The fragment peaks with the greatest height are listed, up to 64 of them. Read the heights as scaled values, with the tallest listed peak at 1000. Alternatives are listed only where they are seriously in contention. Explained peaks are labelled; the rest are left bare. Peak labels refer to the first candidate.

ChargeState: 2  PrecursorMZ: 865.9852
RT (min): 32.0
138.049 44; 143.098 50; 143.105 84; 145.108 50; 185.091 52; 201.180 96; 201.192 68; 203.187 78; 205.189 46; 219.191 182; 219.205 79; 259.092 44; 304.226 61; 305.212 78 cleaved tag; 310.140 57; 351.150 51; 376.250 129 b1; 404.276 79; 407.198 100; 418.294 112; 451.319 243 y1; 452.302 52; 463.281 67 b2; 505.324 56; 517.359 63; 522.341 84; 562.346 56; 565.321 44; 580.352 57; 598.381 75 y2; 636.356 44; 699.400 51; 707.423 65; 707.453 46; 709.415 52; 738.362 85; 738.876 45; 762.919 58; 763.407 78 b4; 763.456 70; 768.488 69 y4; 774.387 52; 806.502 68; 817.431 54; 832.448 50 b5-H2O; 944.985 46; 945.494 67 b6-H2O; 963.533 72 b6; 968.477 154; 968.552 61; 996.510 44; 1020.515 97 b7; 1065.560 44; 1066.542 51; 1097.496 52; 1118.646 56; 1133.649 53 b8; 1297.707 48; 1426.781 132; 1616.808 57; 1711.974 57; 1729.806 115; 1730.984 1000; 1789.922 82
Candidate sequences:
1) [+304.2054]-ASWNSIGIFK[+304.2054] 99%
Formula: C67[13C]14H127N19[15N]2O20; Precursor error: -24.1 ppm; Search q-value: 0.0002; Order not fixed by the main ion series: W3-N4, S5-I6

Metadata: The specimen is from Arachis hypogaea. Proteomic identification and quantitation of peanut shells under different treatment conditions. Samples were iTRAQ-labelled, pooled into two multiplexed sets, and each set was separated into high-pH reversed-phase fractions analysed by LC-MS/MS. Sample conditions: run type: fraction series; material: shell; extract: high-pH reversed-phase peptide fraction; itraq channels: mixed treatment conditions. Proteins were cut into peptides with trypsin. Spectrometer: TripleTOF 5600.